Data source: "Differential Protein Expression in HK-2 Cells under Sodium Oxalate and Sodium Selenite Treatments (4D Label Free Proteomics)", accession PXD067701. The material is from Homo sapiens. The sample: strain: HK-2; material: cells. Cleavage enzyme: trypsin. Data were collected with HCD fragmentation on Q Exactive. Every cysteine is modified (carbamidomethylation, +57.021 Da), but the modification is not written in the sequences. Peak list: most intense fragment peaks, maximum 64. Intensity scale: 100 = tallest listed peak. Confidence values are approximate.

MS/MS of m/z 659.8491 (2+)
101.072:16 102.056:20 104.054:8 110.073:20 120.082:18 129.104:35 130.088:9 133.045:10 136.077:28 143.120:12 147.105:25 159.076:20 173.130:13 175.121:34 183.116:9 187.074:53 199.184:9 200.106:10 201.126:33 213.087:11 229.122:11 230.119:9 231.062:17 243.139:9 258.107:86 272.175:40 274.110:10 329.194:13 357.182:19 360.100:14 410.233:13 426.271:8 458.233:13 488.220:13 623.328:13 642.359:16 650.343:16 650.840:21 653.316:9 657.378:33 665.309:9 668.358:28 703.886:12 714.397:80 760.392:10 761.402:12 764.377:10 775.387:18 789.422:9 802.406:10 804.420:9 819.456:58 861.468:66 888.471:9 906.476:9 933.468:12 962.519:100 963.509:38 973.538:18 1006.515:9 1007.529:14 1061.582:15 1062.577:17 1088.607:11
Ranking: {"DAAVTFGPSQVAR": 0.99}
Mods: none
Calculated mass: 1317.6677 Da
Matched intensity: 49%
Cleavages seen: 7 of 12
Source protein: Arylsulfatase A (ARSA, P15289)
Location: 467-479
Observed mass: 1317.684 Da
Order not shown by the fragments: D1-A2, P8-A12
What each peak is:
101.072 16 imm. Q
102.056 20 unknown
104.054 8 unknown
110.073 20 unknown
120.082 18 imm. F
129.104 35 unknown
130.088 9 unknown
133.045 10 unknown
136.077 28 unknown
143.120 12 unknown
147.105 25 unknown
159.076 20 a2
173.130 13 internal VT-CO
175.121 34 y1
183.116 9 internal VT-H2O
187.074 53 b2
199.184 9 unknown
200.106 10 unknown
201.126 33 internal VT
213.087 11 unknown
229.122 11 unknown
230.119 9 a3
231.062 17 unknown
243.139 9 unknown
258.107 86 b3
272.175 40 unknown
274.110 10 unknown
329.194 13 y6++
357.182 19 b4
360.100 14 unknown
410.233 13 unknown
426.271 8 unknown
458.233 13 b5
488.220 13 unknown
623.328 13 unknown
642.359 16 unknown
650.343 16 unknown
650.840 21 precursor-H2O++
653.316 9 unknown
657.378 33 y6
665.309 9 unknown
668.358 28 unknown
703.886 12 unknown
714.397 80 y7
760.392 10 unknown
761.402 12 unknown
764.377 10 unknown
775.387 18 unknown
789.422 9 unknown
802.406 10 unknown
804.420 9 unknown
819.456 58 unknown
861.468 66 y8
888.471 9 unknown
906.476 9 unknown
933.468 12 unknown
962.519 100 y9
963.509 38 unknown
973.538 18 unknown
1006.515 9 unknown
1007.529 14 unknown
1061.582 15 y10
1062.577 17 y10 isotope
1088.607 11 unknown